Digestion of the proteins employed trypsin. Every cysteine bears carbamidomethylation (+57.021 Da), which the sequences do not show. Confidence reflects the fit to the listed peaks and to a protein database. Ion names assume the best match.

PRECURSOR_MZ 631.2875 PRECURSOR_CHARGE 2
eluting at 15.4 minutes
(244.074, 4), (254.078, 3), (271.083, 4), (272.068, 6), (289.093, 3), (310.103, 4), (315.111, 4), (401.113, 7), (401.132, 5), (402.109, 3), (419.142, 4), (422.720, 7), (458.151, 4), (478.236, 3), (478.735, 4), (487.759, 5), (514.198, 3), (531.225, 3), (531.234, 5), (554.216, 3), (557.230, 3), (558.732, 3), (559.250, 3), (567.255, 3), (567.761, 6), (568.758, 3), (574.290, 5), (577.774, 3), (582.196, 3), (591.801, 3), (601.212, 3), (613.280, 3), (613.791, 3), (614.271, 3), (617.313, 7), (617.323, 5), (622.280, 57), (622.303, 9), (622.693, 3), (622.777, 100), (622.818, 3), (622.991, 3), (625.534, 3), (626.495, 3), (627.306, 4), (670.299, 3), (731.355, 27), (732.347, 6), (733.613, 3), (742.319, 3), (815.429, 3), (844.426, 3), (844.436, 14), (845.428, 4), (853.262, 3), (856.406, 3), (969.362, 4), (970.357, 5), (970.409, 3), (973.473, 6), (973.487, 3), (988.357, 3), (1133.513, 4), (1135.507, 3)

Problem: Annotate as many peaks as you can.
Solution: 622.777 = parent-17(2+) | 622.280 = parent-18(2+) | 731.355 = y5 | 844.436 = y6 | 617.313 = y4 | 422.720 = y6(2+) | 401.113 = b3-17 | 973.473 = y7 | 272.068 = b2-17 | 970.357 = b7-18 iso1 | 969.362 = b7-18 | 478.735 = y7-17(2+) | 1133.513 = y8 | 271.083 = b2-18 | 567.255 = y8(2+) | 478.236 = y7-18(2+) | 289.093 = b2 | 531.225 = b4 | 514.198 = b4-17

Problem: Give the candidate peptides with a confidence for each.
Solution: QCEINY[Phospho]VKK (confidence 99%)